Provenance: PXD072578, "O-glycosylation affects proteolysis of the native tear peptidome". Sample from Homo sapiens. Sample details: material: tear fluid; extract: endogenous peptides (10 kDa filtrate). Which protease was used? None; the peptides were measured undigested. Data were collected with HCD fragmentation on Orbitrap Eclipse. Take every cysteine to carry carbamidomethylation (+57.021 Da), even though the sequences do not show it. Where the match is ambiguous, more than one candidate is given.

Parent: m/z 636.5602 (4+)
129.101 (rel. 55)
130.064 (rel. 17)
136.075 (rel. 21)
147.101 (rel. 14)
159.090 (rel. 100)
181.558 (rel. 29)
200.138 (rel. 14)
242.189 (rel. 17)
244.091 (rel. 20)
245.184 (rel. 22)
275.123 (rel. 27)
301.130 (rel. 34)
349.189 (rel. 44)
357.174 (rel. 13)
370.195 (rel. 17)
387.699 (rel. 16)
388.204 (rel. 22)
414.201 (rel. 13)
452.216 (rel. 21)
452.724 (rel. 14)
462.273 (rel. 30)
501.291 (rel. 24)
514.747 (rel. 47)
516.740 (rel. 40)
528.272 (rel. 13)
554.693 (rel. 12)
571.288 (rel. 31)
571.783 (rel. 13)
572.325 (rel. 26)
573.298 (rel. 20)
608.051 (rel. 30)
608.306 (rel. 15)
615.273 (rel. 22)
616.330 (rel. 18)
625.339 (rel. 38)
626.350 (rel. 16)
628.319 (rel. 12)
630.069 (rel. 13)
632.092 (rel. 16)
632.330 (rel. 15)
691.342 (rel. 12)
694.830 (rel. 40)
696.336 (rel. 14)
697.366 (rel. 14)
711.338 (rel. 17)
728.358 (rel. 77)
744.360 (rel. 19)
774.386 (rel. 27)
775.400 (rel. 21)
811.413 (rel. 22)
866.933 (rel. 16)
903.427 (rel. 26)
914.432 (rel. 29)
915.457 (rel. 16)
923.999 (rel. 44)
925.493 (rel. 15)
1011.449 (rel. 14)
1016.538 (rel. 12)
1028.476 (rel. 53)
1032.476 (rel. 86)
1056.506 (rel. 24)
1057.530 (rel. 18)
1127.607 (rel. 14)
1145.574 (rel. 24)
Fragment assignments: 349.19 y3, 462.27 y4, 625.34 y5, 811.41 y6, 1056.51 y9, 275.12 b2, 388.20 b3, 501.29 b4, 572.33 b5, 774.39 b7, 387.70 b7++, 903.43 b8, 452.22 b8++, 1032.48 b9, 516.74 b9++, 1145.57 b10, 694.83 b12++, 744.36 b13++, 608.31 y5-NH3, 370.20 b3-H2O, 628.32 b11-H2O++, 200.14 internal KA, 244.09 internal QD, 357.17 internal IQD, 136.08 imm Y, 159.09 imm W
Match: HHLLASDEEIQDVSGTWYLKAM
Chance of being right: 99%
Mods: none | Theoretical neutral mass: 2542.2162 Da | Explained intensity: 47% | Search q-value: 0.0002 | Measured neutral mass: 2542.212 Da | Order taken from the database: S6-D7, Q11-D12, S14-T16, K20-M22